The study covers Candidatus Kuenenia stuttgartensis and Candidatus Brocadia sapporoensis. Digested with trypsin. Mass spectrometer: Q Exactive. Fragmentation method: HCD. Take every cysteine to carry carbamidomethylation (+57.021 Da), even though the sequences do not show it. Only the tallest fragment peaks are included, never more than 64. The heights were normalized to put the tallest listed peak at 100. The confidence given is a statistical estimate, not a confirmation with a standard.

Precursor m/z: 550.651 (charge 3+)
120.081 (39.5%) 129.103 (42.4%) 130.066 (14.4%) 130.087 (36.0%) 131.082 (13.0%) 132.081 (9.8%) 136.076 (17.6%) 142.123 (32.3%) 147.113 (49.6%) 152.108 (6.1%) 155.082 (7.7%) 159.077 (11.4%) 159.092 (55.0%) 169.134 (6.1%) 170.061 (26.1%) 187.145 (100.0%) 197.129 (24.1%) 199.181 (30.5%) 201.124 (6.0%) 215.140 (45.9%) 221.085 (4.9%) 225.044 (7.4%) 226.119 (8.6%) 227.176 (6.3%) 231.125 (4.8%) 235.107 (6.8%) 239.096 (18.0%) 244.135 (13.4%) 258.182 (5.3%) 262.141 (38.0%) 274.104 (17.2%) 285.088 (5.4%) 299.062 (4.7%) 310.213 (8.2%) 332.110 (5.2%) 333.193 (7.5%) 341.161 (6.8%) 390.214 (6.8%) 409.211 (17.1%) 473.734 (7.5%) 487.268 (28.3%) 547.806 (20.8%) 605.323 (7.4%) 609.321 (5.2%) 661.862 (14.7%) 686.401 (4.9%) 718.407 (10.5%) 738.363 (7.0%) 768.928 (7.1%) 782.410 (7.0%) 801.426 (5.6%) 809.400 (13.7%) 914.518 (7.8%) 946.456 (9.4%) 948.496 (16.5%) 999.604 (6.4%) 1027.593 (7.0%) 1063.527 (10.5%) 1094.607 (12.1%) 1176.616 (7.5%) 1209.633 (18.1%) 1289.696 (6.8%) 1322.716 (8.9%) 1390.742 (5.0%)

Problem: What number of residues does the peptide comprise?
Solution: Residues: 14.

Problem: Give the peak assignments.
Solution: 120.081 [imm(F)]; 129.103 [y1-H2O]; 130.087 [y1-NH3]; 136.076 [imm(Y)]; 147.113 [y1]; 187.145 [a2]; 197.129 [b2-H2O]; 199.181 [internal-LI-CO]; 215.140 [b2]; 227.176 [internal-LI]; 262.141 [y2]; 310.213 [b3-H2O]; 409.211 [y3]; 547.806 [y9++]; 605.323 [y10++]; 661.862 [y11++]; 718.407 [y12++]; 768.928 [y13++]; 782.410 [y6]; 1094.607 [y9]; 1209.633 [y10]; 1322.716 [y11]

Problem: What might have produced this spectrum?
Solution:
1. ITLIDGVRPYLFDK - very high, 99%

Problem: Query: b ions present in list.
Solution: b2.

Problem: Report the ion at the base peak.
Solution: The ion a2 gives the peak at m/z 187.145; it corresponds to the first 2 residues (IT), charge 1+, minus CO.

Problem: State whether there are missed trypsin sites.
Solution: Missed cleavages: none.

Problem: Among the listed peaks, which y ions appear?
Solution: y1, y2, y3, y6, y9, y10, y11, y12 and y13.